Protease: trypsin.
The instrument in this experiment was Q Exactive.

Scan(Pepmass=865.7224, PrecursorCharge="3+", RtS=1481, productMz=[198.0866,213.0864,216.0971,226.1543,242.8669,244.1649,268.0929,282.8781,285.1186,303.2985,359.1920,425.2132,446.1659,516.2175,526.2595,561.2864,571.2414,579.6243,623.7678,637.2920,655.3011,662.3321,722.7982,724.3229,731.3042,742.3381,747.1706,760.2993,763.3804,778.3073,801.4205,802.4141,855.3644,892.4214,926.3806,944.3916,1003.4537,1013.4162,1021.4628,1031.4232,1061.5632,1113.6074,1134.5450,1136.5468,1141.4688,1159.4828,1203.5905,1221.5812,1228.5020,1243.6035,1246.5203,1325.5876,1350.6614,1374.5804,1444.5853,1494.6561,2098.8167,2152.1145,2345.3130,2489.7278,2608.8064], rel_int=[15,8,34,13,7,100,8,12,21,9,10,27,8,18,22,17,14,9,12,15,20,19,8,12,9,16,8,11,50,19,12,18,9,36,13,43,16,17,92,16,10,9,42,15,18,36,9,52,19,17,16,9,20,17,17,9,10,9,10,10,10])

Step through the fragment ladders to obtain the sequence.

The precursor appears at m/z 865.7224 with charge 3+; its neutral mass is 2594.145 Da.

y-ion series, C-terminus onward, starting at 19.018 (water plus a proton):
y2 244.1649: +225.1471 = a mass that would fit K + P
y3 359.1920: +115.0271 = D
y5 561.2864: +202.0944 = a mass that would fit A + M, or T + T
y6 662.3321: +101.0457 = T
y7 763.3804: +101.0483 = T
y8 892.4214: +129.0410 = E
y9 1021.4628: +129.0414 = E
y10 1134.5450: +113.0822 = L/I
y11 1221.5812: +87.0362 = S
Subtracting the last y ion from MH+: 1373.57 = unidentified residues

b ladder, read from the N-terminal end, beginning with a proton (1.007):
b? 425.2132: +424.2059 = unidentified residues
b? 526.2595: +101.0463 = T
b? 655.3011: +129.0416 = E
b? 742.3381: +87.0370 = S
b? 944.3916: +202.0535 = a mass that would fit D + S
b? 1031.4232: +87.0316 = S
b? 1159.4828: +128.0596 = Q
b? 1246.5203: +87.0375 = S
b? 1374.5804: +128.0601 = Q

These singly charged ions give only part of the sequence: <gap 424.2059>TES<gap 202.0535>SQSQSLEETT<gap 202.0944>D<gap 225.1471>. I and L are not distinguished.

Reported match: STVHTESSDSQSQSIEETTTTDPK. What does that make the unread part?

424.2059 = STVH (calculated 424.207)
202.0535 = SD (calculated 202.059)
202.0944 = TT (calculated 202.095)
225.1471 = PK (calculated 225.148)
The whole peptide comes to 2594.147 Da, against 2594.145 measured.

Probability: 99%
Assigned peaks: 198.0866 SQ-H2O internal; 213.0864 DP internal; 216.0971 SQ internal; 226.1543 y2-H2O; 244.1649 y2; 359.1920 y3; 425.2132 b4; 516.2175 b10 2+; 526.2595 b5; 561.2864 y5; 571.2414 b11-H2O 2+; 623.7678 b12 2+; 637.2920 b6-H2O; 655.3011 b6; 662.3321 y6; 722.7982 b14-NH3 2+; 724.3229 b7-H2O; 731.3042 b14 2+; 742.3381 b7; 763.3804 y7; 892.4214 y8; 926.3806 b9-H2O; 944.3916 b9; 1003.4537 y9-H2O; 1013.4162 b10-H2O; 1021.4628 y9; 1031.4232 b10; 1134.5450 y10; 1141.4688 b11-H2O; 1159.4828 b11; 1221.5812 y11; 1228.5020 b12-H2O; 1246.5203 b12; 1374.5804 b13; 1444.5853 b14-NH3